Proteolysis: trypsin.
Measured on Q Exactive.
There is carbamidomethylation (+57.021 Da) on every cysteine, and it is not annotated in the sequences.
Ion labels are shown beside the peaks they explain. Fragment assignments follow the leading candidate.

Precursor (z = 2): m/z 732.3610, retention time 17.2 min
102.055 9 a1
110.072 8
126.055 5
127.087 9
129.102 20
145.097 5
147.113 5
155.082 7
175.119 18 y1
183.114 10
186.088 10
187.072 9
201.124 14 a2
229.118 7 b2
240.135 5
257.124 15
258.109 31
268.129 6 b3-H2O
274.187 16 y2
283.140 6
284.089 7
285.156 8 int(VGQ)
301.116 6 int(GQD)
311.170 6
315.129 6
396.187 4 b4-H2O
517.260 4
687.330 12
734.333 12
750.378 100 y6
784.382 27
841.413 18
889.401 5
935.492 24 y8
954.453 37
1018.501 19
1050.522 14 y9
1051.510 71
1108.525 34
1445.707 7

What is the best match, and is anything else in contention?
EVGQDGKPSYEVR (confident)